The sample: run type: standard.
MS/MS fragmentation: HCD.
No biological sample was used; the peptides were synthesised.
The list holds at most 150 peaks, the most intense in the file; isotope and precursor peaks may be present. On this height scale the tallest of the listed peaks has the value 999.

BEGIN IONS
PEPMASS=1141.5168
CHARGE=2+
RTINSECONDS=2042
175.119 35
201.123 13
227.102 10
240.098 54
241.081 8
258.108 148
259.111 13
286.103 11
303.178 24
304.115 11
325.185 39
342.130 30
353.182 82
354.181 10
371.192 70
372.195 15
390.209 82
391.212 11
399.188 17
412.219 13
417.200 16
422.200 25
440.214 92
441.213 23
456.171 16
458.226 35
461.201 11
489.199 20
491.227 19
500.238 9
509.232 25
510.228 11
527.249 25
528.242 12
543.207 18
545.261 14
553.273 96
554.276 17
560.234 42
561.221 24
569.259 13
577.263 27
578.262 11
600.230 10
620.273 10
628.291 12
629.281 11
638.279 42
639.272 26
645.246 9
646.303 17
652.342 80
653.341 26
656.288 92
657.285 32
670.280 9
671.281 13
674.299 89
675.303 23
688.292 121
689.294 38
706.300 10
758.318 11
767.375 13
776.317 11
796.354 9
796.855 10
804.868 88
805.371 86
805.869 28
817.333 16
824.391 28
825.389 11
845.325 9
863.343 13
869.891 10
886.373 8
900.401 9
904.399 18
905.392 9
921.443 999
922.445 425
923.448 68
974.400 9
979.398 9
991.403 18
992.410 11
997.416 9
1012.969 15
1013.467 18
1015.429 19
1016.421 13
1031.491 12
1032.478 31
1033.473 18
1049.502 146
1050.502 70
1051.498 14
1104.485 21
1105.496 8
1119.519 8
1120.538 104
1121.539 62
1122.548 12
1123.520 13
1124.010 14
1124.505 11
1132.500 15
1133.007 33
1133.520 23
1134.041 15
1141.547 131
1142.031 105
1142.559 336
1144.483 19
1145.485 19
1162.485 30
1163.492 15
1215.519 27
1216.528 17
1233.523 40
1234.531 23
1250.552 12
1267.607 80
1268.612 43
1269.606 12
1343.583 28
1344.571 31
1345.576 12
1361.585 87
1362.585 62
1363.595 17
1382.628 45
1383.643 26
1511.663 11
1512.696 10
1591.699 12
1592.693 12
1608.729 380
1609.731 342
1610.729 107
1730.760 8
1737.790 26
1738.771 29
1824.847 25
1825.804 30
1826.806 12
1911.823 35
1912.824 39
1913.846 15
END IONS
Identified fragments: {"175.119": "y1 +R", "303.178": "y2 +Q", "390.209": "y3 +S", "553.273": "y4 +Y", "652.342": "y5 +V", "767.375": "y6 +D", "824.391": "y7 +G", "921.443": "y8 +P", "1049.502": "y9 +Q", "1120.538": "y10 +A", "1267.607": "y11 +F", "1382.628": "y12 +D", "1511.663": "y13 +E", "1608.729": "y14 +P", "804.868": "y14^2+", "1911.823": "y17 +SSE", "1012.969": "y18^2+ +I", "258.108": "b2 +EQ", "371.192": "b3 +I", "458.226": "b4 +S", "545.261": "b5 +S", "674.299": "b6 +E", "900.401": "b8 +PE", "1015.429": "b9 +D", "1162.485": "b10 +F", "1233.523": "b11 +A", "1361.585": "b12 +Q", "1031.491": "y9-H2O", "1032.478": "y9-NH3", "1591.699": "y14-NH3", "796.354": "y14-NH3^2+", "240.098": "b2-H2O", "241.081": "b2-NH3", "353.182": "b3-H2O", "440.214": "b4-H2O", "527.249": "b5-H2O", "656.288": "b6-H2O", "997.416": "b9-H2O", "1144.483": "b10-H2O", "1215.519": "b11-H2O", "1343.583": "b12-H2O", "1344.571": "b12-NH3", "646.303": "a6", "1132.500": "p-H2O^2+", "1133.007": "p-NH3^2+", "201.123": "int. IS", "227.102": "int. EP", "286.103": "int. SSE-H2O", "304.115": "int. SSE", "342.130": "int. PED", "417.200": "int. ISSE", "489.199": "int. PEDF", "560.234": "int. PEDFA", "688.292": "int. PEDFAQ", "259.111": "b2 13C", "354.181": "b3-H2O 13C", "372.195": "b3 13C", "391.212": "y3 13C", "441.213": "b4-H2O 13C", "554.276": "y4 13C", "653.341": "y5 13C", "657.285": "b6-H2O 13C", "675.303": "b6 13C", "689.294": "int. PEDFAQ 13C", "796.855": "y14-NH3^2+ 13C", "805.371": "y14^2+ 13C", "805.869": "y14^2+ 13C2", "825.389": "y7 13C", "922.445": "y8 13C", "923.448": "y8 13C2", "1013.467": "y18^2+ 13C", "1033.473": "y9-NH3 13C", "1050.502": "y9 13C", "1051.498": "y9 13C2", "1121.539": "y10 13C", "1122.548": "y10 13C2", "1145.485": "b10-H2O 13C", "1163.492": "b10 13C", "1216.528": "b11-H2O 13C", "1234.531": "b11 13C", "1268.612": "y11 13C", "1269.606": "y11 13C2", "1345.576": "b12-NH3 13C", "1362.585": "b12 13C", "1363.595": "b12 13C2", "1383.643": "y12 13C", "1592.693": "y14-NH3 13C", "1609.731": "y14 13C", "1610.729": "y14 13C2", "1912.824": "y17 13C"}
Match: EQISSEPEDFAQPGDVYSQR (prob. 99%)
Chemical formula: C97H144N26O38
Error: +2.4 ppm
Neutral mass: 2281.019 Da
Order not fixed by the main ion series: E1-Q2